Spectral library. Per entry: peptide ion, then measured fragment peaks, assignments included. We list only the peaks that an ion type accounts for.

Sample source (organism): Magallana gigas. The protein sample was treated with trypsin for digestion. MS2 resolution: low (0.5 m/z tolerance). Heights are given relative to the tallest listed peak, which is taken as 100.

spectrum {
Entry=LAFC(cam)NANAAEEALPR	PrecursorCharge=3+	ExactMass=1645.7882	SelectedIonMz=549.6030
272.22:34.45% "y2"
357.69:8.11% "y6^2+"
385.32:40.80% "y3"
386.29:9.77% "y3 isotope"
431.84:29.22% "b8^2+"
456.30:34.67% "y4"
457.36:8.73% "y4 isotope"
467.35:39.84% "b9^2+"
531.52:46.78% "b10^2+"
585.30:36.11% "y5"
586.37:9.48% "y5 isotope"
596.35:63.57% "b11^2+"
623.03:8.13% "b12-18^2+"
631.94:100.00% "b12^2+"
677.27:7.05% "b6"
688.45:44.53% "b13^2+"
714.42:27.64% "y6"
785.43:5.45% "y7"
791.30:6.87% "b7"
862.32:15.61% "b8"
863.36:6.58% "b8 isotope"
933.41:11.91% "b9"
934.37:5.25% "b9 isotope"
1062.42:5.19% "b10"
}
Confidence: 0.99

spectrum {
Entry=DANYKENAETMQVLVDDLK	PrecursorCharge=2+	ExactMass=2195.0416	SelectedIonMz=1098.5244
375.32:11.87% "y3"
464.22:15.08% "b4"
490.20:14.75% "y4"
589.38:24.41% "y5"
702.36:50.93% "y6"
703.37:22.85% "y6 isotope"
721.35:27.71% "b6"
801.47:27.88% "y7"
802.39:8.58% "y7 isotope"
804.47:8.65% "b14^2+"
835.23:13.27% "b7"
867.12:31.86% "y15^2+"
906.44:16.53% "b8"
907.44:7.62% "b8 isotope"
929.49:21.50% "y8"
930.59:10.06% "y8 isotope"
948.74:39.99% "y16^2+"
1018.36:13.77% "b9-17"
1035.46:15.22% "b9"
1041.01:100.00% "y18^2+"
1060.49:23.72% "y9"
1061.38:11.07% "y9 isotope"
1089.56:20.24% "parent-18^2+"
1136.46:10.17% "b10"
1161.56:53.56% "y10"
1162.55:23.83% "y10 isotope"
1249.55:8.93% "b11-18"
1267.62:10.74% "b11"
1361.66:33.42% "y12"
1362.62:21.33% "y12 isotope"
1457.82:7.58% "y13-18"
1475.73:45.90% "y13"
1476.70:34.50% "y13 isotope"
1494.60:26.59% "b13"
1495.57:18.19% "b13 isotope"
1604.75:53.32% "y14"
1605.79:42.55% "y14 isotope"
1607.60:10.41% "b14"
1608.74:8.58% "b14 isotope"
1706.78:19.43% "b15"
1707.64:12.96% "b15 isotope"
1732.91:10.58% "y15"
1821.73:20.75% "b16"
1822.82:8.76% "b16 isotope"
}
Confidence: 0.99

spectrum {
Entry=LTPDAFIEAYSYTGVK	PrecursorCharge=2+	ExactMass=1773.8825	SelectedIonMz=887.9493
567.28:2.57% "y5"
627.35:2.56% "b6-18"
645.34:2.18% "b6"
654.35:7.84% "y6"
655.37:3.18% "y6 isotope"
740.43:2.29% "b7-18"
758.40:2.98% "b7"
759.50:1.25% "b7 isotope"
781.11:100.00% "y14^2+"
817.41:7.40% "y7"
818.39:2.81% "y7 isotope"
879.15:9.27% "parent-18^2+"
958.38:3.67% "b9"
959.53:1.87% "b9 isotope"
1017.44:11.48% "y9"
1018.42:5.67% "y9 isotope"
1121.51:2.93% "b10"
1122.55:1.74% "b10 isotope"
1130.53:7.46% "y10"
1131.52:4.86% "y10 isotope"
1277.67:3.42% "y11"
1278.59:2.30% "y11 isotope"
1560.80:3.22% "y14"
1561.68:2.48% "y14 isotope"
}
Confidence: 0.99